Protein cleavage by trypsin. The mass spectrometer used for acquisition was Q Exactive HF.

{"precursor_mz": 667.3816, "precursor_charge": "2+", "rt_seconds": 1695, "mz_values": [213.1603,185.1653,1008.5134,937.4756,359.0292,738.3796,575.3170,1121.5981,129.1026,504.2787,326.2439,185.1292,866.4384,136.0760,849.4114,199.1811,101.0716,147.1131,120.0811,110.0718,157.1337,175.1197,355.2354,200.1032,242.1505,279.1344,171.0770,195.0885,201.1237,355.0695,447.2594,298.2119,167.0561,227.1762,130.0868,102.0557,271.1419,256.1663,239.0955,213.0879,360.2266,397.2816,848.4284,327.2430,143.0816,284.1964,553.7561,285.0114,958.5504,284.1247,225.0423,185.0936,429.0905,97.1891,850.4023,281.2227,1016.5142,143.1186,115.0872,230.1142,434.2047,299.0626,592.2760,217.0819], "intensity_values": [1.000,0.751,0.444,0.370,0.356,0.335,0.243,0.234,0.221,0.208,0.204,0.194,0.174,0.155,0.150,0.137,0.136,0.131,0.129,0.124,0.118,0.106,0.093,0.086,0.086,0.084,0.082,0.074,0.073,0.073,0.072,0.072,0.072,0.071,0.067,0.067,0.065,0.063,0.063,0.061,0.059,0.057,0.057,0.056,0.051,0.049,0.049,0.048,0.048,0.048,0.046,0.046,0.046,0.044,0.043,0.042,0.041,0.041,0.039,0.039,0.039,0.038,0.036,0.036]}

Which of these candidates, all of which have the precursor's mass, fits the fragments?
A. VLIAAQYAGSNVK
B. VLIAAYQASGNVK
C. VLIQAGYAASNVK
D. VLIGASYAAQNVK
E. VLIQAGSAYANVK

VLIAAQYAGSNVK, candidate A. Matches among the b and y ions: 13 for A, 11 for B, 7 for C, 6 for D and 6 for E.

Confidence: almost certain, 99%
Identified fragments:
  101.0716 imm Q
  115.0872 internal AA-CO
  129.1026 y1-H2O
  130.0868 y1-NH3
  136.0760 imm Y
  143.0816 internal AA
  147.1131 y1
  157.1337 internal IA-CO
  185.1292 internal IA
  185.1653 a2
  199.1811 internal LI-CO
  200.1032 internal AQ
  213.1603 b2
  227.1762 internal LI
  256.1663 internal IAA
  271.1419 internal AAQ
  298.2119 internal LIA
  326.2439 b3
  360.2266 y3
  397.2816 b4
  434.2047 internal AAQY
  447.2594 y4
  504.2787 y5
  575.3170 y6
  738.3796 y7
  848.4284 y8-H2O
  849.4114 y8-NH3
  866.4384 y8
  937.4756 y9
  1008.5134 y10
  1121.5981 y11